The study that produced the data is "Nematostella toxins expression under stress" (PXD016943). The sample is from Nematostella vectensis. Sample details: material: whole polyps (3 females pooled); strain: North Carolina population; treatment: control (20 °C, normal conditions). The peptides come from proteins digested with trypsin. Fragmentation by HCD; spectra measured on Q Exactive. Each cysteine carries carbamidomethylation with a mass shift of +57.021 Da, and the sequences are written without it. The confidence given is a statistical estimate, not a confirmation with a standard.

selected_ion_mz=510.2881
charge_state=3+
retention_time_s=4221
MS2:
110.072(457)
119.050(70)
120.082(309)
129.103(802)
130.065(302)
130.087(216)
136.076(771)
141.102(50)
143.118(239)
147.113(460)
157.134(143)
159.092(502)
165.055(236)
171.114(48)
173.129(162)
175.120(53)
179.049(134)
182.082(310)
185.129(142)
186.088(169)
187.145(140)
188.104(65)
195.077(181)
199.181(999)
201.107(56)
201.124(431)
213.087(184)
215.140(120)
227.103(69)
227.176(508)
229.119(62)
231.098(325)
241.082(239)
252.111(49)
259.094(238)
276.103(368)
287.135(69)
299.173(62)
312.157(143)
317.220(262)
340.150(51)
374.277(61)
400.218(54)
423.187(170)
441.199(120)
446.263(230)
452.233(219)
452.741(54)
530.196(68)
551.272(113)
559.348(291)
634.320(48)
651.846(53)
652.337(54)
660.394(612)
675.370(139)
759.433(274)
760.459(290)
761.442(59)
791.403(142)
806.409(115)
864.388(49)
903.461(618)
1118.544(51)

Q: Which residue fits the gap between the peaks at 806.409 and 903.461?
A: The gap is 97.052, which matches proline (P), residue mass 97.053.

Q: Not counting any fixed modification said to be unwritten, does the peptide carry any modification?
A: No, none to report.

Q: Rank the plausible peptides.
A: ILIANTPMDADKVK (confidence 99%)

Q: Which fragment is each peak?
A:
y1-18: 129.103
y1-17: 130.087
y1: 147.113
a2: 199.181
b2: 227.176
int(ANT): 287.135
int(IAN): 299.173
y3: 374.277
int(IANT): 400.218
y8^2: 452.233
int(PMDAD): 530.196
y10-17^2: 551.272
y12^2: 651.846
y6: 675.370
y7: 806.409
y8: 903.461
y10: 1118.544